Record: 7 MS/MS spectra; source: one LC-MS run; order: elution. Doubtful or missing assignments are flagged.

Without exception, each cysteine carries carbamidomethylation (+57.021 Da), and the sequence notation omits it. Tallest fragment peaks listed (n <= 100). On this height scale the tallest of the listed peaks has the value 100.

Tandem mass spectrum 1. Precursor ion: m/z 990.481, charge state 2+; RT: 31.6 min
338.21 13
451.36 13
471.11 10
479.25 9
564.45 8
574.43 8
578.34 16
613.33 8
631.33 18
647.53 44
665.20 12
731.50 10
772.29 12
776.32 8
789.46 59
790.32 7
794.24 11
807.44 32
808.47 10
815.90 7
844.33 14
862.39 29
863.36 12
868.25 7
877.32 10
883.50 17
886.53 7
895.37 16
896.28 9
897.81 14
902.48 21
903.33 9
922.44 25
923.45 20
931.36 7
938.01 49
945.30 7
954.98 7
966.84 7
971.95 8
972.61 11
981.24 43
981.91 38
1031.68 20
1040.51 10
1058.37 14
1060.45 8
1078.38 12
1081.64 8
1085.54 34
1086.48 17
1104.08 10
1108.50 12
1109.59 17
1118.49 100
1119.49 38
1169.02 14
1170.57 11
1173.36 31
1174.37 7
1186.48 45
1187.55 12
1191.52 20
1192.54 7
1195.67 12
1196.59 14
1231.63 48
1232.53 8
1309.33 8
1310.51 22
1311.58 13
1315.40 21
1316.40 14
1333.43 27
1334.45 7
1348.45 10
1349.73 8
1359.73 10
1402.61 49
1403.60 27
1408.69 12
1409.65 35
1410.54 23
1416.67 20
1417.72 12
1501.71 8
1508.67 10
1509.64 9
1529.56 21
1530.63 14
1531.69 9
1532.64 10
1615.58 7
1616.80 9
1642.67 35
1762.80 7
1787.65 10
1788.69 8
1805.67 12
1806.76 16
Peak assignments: no assignments
Leading candidate: not identified
Precursor neutral mass: 1978.947 Da

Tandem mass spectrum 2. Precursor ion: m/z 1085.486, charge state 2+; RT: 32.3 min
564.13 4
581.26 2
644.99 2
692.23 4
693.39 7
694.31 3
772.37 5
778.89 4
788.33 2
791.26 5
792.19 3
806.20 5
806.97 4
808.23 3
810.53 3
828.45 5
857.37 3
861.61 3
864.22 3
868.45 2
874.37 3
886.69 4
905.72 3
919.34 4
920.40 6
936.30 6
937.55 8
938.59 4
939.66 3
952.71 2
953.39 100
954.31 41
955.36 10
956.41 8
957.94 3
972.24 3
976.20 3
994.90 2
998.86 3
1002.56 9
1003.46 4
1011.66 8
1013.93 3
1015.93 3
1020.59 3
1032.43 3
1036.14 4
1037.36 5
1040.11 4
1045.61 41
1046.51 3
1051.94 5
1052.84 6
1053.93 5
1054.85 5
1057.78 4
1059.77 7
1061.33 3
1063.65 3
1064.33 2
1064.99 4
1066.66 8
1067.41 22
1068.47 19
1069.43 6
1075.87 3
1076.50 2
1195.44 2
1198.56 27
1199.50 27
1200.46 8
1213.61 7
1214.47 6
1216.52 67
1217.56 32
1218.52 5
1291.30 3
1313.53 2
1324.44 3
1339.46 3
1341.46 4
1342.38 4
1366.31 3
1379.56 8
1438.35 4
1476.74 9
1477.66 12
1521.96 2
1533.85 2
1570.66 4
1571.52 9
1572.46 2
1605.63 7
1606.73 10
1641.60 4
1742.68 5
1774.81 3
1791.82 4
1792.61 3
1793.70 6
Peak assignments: no assignments
Leading candidate: none found
Precursor neutral mass: 2168.957 Da

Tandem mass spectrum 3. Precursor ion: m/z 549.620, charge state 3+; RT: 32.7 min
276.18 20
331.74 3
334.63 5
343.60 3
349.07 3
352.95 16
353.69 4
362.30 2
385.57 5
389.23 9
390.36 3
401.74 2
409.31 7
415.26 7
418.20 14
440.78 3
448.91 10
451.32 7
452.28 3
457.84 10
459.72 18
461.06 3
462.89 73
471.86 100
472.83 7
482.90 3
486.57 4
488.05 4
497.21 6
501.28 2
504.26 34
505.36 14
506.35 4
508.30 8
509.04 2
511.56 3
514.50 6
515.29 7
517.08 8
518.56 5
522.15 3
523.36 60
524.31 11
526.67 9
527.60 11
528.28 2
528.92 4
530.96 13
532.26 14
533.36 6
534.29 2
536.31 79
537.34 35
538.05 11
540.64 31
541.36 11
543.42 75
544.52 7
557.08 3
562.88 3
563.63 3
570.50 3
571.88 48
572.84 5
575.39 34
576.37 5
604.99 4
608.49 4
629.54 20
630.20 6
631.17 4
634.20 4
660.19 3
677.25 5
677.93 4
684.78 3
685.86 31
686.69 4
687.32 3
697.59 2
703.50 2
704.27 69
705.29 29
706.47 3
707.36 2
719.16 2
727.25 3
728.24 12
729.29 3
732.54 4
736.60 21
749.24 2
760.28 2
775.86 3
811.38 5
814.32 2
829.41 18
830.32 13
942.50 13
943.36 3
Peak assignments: no assignments
Leading candidate: no confident match
Precursor neutral mass: 1645.838 Da

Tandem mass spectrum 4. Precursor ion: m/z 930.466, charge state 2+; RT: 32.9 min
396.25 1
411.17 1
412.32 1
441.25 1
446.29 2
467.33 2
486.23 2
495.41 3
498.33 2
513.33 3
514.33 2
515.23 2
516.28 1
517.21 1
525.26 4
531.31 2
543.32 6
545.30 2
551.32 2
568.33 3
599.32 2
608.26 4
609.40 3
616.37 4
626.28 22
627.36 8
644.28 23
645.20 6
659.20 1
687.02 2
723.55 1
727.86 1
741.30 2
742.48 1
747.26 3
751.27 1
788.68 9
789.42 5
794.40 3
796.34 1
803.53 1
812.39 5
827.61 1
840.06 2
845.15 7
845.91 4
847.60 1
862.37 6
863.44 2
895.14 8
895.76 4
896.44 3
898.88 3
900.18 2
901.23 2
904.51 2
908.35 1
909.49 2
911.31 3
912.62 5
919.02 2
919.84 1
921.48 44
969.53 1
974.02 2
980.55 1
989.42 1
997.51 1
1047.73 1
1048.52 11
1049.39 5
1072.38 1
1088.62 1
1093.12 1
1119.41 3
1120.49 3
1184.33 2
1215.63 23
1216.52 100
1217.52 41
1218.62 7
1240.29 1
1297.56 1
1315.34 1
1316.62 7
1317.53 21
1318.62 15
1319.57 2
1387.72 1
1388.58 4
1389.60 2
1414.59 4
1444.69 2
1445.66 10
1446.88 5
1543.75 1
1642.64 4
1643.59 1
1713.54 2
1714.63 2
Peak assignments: no assignments
Leading candidate: unassigned
Precursor neutral mass: 1858.917 Da

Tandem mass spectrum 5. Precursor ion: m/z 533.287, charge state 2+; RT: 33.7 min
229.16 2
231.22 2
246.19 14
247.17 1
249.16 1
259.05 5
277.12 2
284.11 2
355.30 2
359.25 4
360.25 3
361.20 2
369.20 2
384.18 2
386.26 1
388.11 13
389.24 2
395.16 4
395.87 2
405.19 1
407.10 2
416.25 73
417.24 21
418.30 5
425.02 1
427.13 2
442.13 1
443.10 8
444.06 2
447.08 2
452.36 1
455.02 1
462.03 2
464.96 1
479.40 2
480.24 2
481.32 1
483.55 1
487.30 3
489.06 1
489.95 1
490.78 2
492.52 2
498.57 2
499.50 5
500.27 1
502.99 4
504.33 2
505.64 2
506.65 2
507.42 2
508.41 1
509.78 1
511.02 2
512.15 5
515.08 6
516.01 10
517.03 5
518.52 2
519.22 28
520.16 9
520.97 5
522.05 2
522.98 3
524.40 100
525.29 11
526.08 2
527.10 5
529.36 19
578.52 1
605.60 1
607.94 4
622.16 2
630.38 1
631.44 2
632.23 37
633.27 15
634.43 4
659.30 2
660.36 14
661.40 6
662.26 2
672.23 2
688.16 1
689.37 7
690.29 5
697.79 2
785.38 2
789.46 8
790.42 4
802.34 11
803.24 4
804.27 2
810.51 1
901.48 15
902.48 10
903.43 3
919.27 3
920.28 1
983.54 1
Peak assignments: 246.19 y_2, 259.05 b_2-H2O, 277.12 b_2, 359.25 y_3, 388.11 b_3-H2O, 389.24 b_3-H2O isotope, 416.25 y_4, 417.24 y_4 isotope, 519.22 b_4-H2O, 520.16 b_4-H2O isotope, 524.40 precursor-H2O++, 529.36 y_5, 632.23 b_5-H2O, 633.27 b_5-H2O isotope, 660.36 y_6, 661.40 y_6 isotope, 689.37 b_6-H2O, 789.46 y_7, 790.42 y_7 isotope, 802.34 b_7-H2O, 803.24 b_7-H2O isotope, 901.48 b_8-H2O, 902.48 b_8-H2O isotope
Leading candidate: EFEMLGLVK
Chance of being right: 0.99
Share of listed intensity explained: 68% | From protein: UPF0145 protein B2M23_01160 (B2M23_01160, A0A0U3E802) | Species: Eubacterium limosum | Precursor neutral mass: 1064.559 Da | Order taken from the database: E1-F2, V8-K9

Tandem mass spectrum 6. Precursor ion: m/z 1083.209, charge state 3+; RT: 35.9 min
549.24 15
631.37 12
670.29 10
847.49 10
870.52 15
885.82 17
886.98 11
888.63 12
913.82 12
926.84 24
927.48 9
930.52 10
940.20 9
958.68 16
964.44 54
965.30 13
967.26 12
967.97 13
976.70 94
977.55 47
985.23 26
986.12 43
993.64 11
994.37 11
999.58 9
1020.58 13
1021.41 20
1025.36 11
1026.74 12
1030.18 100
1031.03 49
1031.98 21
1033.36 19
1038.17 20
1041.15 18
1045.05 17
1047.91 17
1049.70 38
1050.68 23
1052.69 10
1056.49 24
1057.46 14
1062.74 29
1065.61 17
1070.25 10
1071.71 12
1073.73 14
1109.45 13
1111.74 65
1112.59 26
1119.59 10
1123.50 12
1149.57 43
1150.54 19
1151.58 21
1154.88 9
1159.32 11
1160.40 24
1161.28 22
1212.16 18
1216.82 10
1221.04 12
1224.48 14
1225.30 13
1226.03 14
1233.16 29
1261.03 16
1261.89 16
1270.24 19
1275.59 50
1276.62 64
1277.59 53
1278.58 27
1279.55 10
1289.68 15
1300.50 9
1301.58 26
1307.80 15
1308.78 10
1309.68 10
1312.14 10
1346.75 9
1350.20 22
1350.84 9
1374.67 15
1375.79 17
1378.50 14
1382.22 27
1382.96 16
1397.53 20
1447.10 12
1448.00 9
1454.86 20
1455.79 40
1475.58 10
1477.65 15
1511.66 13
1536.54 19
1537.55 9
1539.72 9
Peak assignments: 549.24 y_5, 670.29 b_7, 847.49 y_8, 1062.74 y_10, 1233.16 y_24++, 1289.68 y_25++, 1350.20 b_27++, 1382.22 y_27++
Leading candidate: AVQSVNALFTENDAGLAEGVAQNTGQISDSIK
Chance of being right: 0.85
Share of listed intensity explained: 8% | Precursor neutral mass: 3246.605 Da | Order taken from the database: A1-V5, N6-A7, F9-Q22, N23-T24, G25-I27, S28-K32

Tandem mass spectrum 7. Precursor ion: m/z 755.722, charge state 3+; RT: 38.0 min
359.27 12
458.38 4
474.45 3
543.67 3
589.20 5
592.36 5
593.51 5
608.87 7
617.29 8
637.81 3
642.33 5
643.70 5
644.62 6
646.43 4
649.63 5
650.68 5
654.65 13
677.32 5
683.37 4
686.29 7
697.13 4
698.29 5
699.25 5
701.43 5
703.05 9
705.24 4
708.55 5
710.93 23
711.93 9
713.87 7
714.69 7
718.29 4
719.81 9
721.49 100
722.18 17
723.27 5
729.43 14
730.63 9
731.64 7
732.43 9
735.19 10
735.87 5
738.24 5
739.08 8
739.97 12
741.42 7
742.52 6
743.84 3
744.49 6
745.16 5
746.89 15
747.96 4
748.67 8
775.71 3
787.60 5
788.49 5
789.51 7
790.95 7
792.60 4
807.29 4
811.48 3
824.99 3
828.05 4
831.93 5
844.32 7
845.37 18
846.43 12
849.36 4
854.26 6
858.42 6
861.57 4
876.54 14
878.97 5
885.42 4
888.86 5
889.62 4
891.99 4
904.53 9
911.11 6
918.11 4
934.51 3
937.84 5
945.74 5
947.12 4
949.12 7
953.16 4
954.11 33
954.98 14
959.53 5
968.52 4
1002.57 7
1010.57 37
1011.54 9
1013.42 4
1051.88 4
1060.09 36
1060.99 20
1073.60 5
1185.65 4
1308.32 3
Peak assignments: no assignments
Leading candidate: no peptide assigned
Precursor neutral mass: 2264.144 Da

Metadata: The origin of the sample is Eubacterium limosum. Sample details: strain: ATCC 8486; genome: CP019962.1; material: cells; treatment: gamma-butyrobetaine as growth substrate; dose: 50 mM; medium: defined anaerobic low salt medium. Proteins were cut into peptides with trypsin. Spectrometer: Orbitrap Fusion. Fragment masses are of low resolution, good to about 0.5 m/z.